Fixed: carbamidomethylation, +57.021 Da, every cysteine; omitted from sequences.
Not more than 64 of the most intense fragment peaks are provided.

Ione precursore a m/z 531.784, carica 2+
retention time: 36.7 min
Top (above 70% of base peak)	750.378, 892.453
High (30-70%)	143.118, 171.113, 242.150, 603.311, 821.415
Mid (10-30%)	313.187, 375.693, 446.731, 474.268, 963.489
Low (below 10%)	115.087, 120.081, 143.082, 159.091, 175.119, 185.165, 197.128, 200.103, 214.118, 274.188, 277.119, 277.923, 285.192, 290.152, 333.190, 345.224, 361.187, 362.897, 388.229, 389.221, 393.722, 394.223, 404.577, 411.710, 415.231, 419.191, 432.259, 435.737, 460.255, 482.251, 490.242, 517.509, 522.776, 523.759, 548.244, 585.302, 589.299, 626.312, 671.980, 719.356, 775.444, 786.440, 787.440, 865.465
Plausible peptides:
  VAAAFEEAVR, 99%
Molecular formula: C47H75N13O15
Calculated mass: 1061.5506 Da
Bonds covered: 9 of 9
Protein: Ras-related protein Rab-9A (RAB9A, P51151)
Position in protein: 161-170
Species: Homo sapiens
Neutral mass: 1061.553 Da
Order taken from the database: none
Fragment annotation: y8 = 892.453 | y6 = 750.378 | b2 = 171.113 | y7 = 821.415 | y5 = 603.311 | b3 = 242.150 | a2 = 143.118 | y9 = 963.489 | b4 = 313.187 | y4 = 474.268 | y6++ = 375.693 | y8++ = 446.731 | a4 = 285.192 | y1 = 175.119 | b5 = 460.255 | AA internal = 143.082 | y3 = 345.224 | a5 = 432.259 | AAA internal = 214.118 | y9++ = 482.251 | AA-CO internal = 115.087 | F immonium = 120.081 | y2 = 274.188 | AAAF internal = 361.187 | b6 = 589.299 | FE internal = 277.119 | precursor-H2O++ = 522.776 | AAF internal = 290.152 | AAFE internal = 419.191 | y5-H2O = 585.302

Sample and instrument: Source organism: Homo sapiens. The peptide ions were fragmented by HCD.